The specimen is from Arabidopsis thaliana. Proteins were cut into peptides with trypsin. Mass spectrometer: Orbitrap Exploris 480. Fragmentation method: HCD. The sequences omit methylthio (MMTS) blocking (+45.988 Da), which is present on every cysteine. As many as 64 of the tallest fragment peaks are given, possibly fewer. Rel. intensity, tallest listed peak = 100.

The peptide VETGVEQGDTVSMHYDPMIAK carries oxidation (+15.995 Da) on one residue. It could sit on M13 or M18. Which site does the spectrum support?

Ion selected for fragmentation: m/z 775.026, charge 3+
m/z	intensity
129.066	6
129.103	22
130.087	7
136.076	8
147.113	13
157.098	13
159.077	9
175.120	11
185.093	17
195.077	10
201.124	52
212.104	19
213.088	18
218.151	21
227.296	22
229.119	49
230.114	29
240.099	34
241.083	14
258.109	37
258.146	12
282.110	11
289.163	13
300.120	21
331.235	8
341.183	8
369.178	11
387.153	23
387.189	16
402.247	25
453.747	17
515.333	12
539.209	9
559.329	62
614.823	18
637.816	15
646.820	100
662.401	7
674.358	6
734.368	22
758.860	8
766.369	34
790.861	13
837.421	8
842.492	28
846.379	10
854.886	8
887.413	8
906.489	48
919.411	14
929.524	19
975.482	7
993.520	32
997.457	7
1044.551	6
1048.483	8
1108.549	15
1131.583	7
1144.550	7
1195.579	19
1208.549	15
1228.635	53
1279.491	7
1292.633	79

The site is M13, and the peptide is written VETGVEQGDTVSM(ox)HYDPMIAK. y5 at 559.329, y6 at 674.358 and y7 at 837.421: consistent with M13, not with M18.

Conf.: 0.99
Peak annotations:
m/z 559.33: y5
m/z 201.12: a2
m/z 229.12: b2
m/z 129.10: y1-H2O
m/z 218.15: y2
m/z 387.19: b4
m/z 1208.55: y10
m/z 919.41: y16++
m/z 790.86: y14++
m/z 147.11: y1
m/z 258.15: internal TGV
m/z 369.18: b4-H2O
m/z 846.38: y15-NH3++
m/z 331.24: y3
m/z 758.86: y14-CH4SO++
m/z 136.08: Imm-Y
m/z 854.89: y15++
m/z 887.41: y16-CH4SO++
m/z 837.42: y7
m/z 130.09: y1-NH3
m/z 1144.55: y10-CH4SO
m/z 997.46: y18++
m/z 674.36: y6